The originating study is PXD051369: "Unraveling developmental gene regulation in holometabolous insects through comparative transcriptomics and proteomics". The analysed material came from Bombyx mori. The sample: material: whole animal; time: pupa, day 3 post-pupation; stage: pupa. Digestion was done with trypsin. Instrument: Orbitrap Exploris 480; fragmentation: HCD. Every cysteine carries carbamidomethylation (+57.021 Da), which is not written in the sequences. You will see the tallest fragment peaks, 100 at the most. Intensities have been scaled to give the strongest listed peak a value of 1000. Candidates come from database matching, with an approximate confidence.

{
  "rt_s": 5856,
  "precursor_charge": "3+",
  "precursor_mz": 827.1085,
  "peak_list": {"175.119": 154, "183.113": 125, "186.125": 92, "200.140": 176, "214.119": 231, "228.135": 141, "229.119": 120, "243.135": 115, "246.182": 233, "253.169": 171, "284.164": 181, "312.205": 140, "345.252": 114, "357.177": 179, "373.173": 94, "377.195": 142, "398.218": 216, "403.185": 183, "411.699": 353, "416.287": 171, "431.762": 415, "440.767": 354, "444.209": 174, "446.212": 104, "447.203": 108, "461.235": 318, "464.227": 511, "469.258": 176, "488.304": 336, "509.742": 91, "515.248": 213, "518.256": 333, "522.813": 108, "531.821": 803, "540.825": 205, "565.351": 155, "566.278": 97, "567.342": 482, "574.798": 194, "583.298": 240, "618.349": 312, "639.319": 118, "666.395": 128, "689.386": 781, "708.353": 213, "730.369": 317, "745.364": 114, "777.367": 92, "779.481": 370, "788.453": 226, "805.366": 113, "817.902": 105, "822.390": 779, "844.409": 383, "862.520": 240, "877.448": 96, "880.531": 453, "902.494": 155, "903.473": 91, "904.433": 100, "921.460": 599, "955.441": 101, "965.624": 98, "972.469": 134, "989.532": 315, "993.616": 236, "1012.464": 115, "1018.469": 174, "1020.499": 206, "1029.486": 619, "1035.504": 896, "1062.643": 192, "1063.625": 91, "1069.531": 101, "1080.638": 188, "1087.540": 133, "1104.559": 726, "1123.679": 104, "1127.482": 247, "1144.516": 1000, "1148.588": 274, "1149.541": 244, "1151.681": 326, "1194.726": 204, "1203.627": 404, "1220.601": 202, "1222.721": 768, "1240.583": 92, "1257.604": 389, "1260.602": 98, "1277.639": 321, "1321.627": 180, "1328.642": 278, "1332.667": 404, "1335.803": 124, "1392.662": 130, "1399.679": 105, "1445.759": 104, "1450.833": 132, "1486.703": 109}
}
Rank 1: (+42.01)-LRPGVTLTLSAAIDGQNFNAGGHK, probability 60%
Neutral mass: 2478.304 Da
Fragment ions: 229.119: int. ID; 312.205: b2; 357.177: y7-NH3^2; 398.218: y4; 431.762: b8-H2O^2; 440.767: b8^2; 447.203: int. GQNF; 469.258: y5; 488.304: b9-H2O^2; 515.248: y10^2; 531.821: b10-H2O^2; 540.825: b10^2; 565.351: b5; 566.278: y6-NH3; 567.342: b11-H2O^2; 583.298: y6; 666.395: b6; 730.369: y7; 779.481: b7; 844.409: y8; 862.520: b8-H2O; 880.531: b8; 955.441: y9-NH3; 965.624: a9; 972.469: y9; 993.616: b9; 1012.464: y10-NH3; 1029.486: y10; 1062.643: b10-H2O; 1063.625: b10-NH3; 1080.638: b10; 1127.482: y11-NH3; 1144.516: y11; 1151.681: b11; 1194.726: a12; 1222.721: b12; 1240.583: y12-NH3; 1257.604: y12; 1328.642: y13; 1335.803: b13; 1399.679: y14; 1450.833: b14; 1486.703: y15